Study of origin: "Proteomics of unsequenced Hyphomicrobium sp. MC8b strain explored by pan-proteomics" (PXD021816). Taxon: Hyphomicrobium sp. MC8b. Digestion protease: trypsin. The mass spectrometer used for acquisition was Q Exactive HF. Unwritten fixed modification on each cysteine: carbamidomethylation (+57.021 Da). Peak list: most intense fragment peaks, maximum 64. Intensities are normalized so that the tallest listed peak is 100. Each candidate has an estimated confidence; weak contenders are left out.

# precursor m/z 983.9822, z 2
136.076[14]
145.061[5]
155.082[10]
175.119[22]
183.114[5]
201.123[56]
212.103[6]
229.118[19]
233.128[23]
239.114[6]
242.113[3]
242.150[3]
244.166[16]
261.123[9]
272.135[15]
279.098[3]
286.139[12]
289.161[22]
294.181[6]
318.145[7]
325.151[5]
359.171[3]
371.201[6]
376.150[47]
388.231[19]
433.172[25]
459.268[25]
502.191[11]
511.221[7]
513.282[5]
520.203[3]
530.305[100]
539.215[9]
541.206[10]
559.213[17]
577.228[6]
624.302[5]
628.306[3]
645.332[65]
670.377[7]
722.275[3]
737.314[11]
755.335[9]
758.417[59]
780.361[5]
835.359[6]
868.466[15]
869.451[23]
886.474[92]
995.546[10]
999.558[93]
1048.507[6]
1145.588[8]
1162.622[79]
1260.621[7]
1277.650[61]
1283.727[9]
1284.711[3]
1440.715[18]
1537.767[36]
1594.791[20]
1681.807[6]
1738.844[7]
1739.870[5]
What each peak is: y1+ +R (175.119); y2+ +N (289.161); y3+ +V (388.231); y4+ +A (459.268); y5+ +A (530.305); y6+ +D (645.332); y7+ +I (758.417); y8+ +Q (886.474); y9+ +L (999.558); y10+ +Y (1162.622); y11+ +D (1277.650); y12+ +Y (1440.715); y13+ +P (1537.767); y14+ +G (1594.791); y15+ +S (1681.807); y16+ +G (1738.844); b2+ +DI (229.118); b3+ +G (286.139); y2-NH3+ (272.135); y3-NH3+ (371.201); y5-NH3+ (513.282); y6-NH3+ (628.306); y8-H2O+ (868.466); y8-NH3+ (869.451); y10-NH3+ (1145.588); y11-NH3+ (1260.621); a2+ (201.123); int GS (145.061); int GP (155.082); int PY-CO (233.128); int SGP (242.113); int LQ (242.150); int PY (261.123); int YD (279.098); int GPY (318.145); int PYD (376.150); int GPYD (433.172); int PYDY (539.215); int PYDYLQ (780.361); immonium Y (136.076)
Proposed peptide: DIGSGPYDYLQIDAAVNR
Certainty: confident, 99%
Molecular formula: C86H131N23O30; Theoretical neutral mass: 1965.9432 Da; Backbone bonds with an ion: 16 of 17; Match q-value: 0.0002; Source protein: Probable periplasmic serine endoprotease DegP-like (SAMN04488557_4199, A0A1I7NWZ0); Residues: 239-256